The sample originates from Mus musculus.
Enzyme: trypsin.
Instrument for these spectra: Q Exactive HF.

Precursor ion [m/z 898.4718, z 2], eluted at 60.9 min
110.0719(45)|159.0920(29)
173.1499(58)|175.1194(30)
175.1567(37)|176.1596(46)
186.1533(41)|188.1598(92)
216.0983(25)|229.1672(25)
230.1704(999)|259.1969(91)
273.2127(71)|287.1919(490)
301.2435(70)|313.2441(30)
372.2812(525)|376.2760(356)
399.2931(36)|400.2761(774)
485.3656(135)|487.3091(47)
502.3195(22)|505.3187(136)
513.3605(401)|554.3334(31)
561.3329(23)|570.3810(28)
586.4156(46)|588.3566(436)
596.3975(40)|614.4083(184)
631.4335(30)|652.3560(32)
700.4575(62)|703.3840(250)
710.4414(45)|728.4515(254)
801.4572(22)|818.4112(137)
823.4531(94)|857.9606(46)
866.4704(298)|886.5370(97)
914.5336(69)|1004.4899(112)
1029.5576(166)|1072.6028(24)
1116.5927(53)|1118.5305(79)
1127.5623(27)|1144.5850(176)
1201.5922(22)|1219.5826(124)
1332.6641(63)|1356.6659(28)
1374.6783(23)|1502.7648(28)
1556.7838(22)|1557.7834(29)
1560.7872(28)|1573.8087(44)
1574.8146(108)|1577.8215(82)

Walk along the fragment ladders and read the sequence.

In neutral form, the 2+ precursor at m/z 898.4718 has a mass of 1794.929 Da.

The y-ion series, read from the C-terminus, with a start of 19.018 (water plus a proton):
y1 376.2760: +357.2582 = K(+229.16)
y2 505.3187: +129.0427 = E
y3 652.3560: +147.0373 = M(+15.99)
Mass difference, last y ion to MH+: 1143.58 = a stretch of undetermined residues

Start at 1.007 (a proton) and follow the b series from the N-terminus:
b1 287.1919: +286.1846 = G with the terminal +229.16
b2 400.2761: +113.0842 = L/I
b3 513.3605: +113.0844 = L/I
b4 614.4083: +101.0478 = T
b5 728.4515: +114.0432 = N
b6 914.5336: +186.0821 = W
b7 1029.5576: +115.0240 = D
b8 1144.5850: +115.0274 = D
Delta (MH+ - H2O - last b): 633.34 = a stretch of undetermined residues

Assigned peptide (tmt)-GIITNWDDM(ox)EK(tmt), theoretical mass 1794.923 Da. These steps cannot tell L from I.

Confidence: confident, 99%
Peak identities: imm W = 159.09, TN internal = 216.10, whole tag = 230.17, a1 = 259.20, b1 = 287.19, a2 = 372.28, y1 = 376.28, b2 = 400.28, a3 = 485.37, y2-H2O = 487.31, y2 = 505.32, b3 = 513.36, a4 = 586.42, y3-CH4SO = 588.36, b4-H2O = 596.40, b4 = 614.41, y3 = 652.36, a5 = 700.46, y4-CH4SO = 703.38, b5-H2O = 710.44, b5 = 728.45, y5-CH4SO = 818.41, prec-CH4SO++ = 866.47, a6 = 886.54, b6 = 914.53, y6-CH4SO = 1004.49, b7 = 1029.56, a8 = 1116.59, y7-CH4SO = 1118.53, b8-NH3 = 1127.56, b8 = 1144.59, y8-CH4SO = 1219.58, y9-CH4SO = 1332.66, b10-CH4SO = 1356.67